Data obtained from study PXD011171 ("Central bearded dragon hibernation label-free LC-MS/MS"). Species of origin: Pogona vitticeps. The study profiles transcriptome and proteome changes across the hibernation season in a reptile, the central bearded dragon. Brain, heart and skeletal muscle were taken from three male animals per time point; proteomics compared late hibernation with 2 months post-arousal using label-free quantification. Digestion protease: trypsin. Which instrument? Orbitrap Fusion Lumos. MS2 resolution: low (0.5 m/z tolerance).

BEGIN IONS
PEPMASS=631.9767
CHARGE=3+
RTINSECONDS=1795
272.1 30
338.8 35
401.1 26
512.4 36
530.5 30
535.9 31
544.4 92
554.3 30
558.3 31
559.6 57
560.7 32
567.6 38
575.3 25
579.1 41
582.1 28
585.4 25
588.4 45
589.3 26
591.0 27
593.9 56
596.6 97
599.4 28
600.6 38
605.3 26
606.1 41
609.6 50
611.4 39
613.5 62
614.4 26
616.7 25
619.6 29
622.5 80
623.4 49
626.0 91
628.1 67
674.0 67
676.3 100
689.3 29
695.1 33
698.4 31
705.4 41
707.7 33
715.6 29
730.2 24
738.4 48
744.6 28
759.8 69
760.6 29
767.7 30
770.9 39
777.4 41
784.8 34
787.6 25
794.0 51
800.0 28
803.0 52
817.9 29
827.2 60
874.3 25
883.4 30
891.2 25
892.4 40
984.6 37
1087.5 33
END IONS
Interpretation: IKGKGMQTGTDTPEM(ox)QR (fairly confident, 90%)
PTMs: oxidation on M15; Formula: C76H132N24O28S2; Theoretical neutral mass: 1892.9084 Da; Error: -0.1 ppm; Explained intensity: 20%; Organism: Pogona vitticeps
Ion assignments: 559.6 b11++, 579.1 y4+, 626.0 precursor-H2O+++, 676.3 y5+, 777.4 y6+, 787.6 b15-H2O++, 817.9 y15-H2O++, 827.2 y15++, 874.3 y7-H2O+, 891.2 y16++, 892.4 y7+